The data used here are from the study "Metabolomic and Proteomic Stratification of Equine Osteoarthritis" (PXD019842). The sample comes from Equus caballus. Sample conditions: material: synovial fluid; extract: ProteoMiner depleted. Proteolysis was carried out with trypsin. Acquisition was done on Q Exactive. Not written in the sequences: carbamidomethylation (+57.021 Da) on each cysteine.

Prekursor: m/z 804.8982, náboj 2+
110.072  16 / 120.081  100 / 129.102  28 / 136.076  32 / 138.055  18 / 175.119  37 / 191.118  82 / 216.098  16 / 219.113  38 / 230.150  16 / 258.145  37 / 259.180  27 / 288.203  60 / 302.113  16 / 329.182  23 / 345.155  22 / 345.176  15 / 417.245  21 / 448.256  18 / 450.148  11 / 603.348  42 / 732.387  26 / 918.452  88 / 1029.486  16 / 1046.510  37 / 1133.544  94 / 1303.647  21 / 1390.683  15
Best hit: AFSGLSQN(deam)AESVELR
Confidence in the match: probable, 90%
PTMs: deamidation on N8 | Chemical formula: C68H109N19O26 | Calculated monoisotopic mass: 1607.7791 Da | Mass error: +1.7 ppm | Bonds covered: 10 of 14 | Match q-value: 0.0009
Annotated peaks: 120.081 [imm(F)] | 175.119 [y1] | 191.118 [a2] | 216.098 [internal SQ] | 219.113 [b2] | 258.145 [internal SGL] | 288.203 [y2] | 329.182 [internal LSQ] | 345.155 [b4-H2O] | 345.176 [internal SGLS] | 417.245 [y3] | 603.348 [y5] | 732.387 [y6] | 918.452 [y8] | 1029.486 [y9-NH3] | 1046.510 [y9] | 1133.544 [y10] | 1303.647 [y12] | 1390.683 [y13]